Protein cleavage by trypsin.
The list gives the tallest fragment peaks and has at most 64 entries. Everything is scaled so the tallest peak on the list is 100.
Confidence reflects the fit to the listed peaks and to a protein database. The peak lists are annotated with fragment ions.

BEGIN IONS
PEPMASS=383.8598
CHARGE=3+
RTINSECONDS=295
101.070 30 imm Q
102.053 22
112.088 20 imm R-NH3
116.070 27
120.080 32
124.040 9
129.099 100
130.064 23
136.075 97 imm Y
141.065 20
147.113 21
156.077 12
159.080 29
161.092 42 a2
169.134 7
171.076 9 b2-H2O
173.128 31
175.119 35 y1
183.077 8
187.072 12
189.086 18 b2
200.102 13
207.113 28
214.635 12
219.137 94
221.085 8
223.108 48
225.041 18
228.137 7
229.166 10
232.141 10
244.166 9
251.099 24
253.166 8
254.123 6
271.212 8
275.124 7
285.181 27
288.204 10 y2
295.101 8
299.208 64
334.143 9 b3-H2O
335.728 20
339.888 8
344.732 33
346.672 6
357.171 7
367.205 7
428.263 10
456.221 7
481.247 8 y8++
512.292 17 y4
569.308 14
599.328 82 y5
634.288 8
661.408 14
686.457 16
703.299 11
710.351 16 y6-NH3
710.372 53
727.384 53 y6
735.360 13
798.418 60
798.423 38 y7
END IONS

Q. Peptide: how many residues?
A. 10 residues.

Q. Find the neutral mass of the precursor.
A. It is 1148.558 Da, since (m/z − 1.00728) × 3 gives that value.

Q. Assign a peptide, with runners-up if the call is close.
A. TSYAQSSHIR (firm, 99%)

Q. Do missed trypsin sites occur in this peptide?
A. Count: 0.

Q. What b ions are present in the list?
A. b2.

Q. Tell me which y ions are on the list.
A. y1, y2, y4, y5, y6, y7 and y8.

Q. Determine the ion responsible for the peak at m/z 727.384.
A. The peak at m/z 727.384 is the ion y6, which here means the last 6 residues (QSSHIR), charge 1+.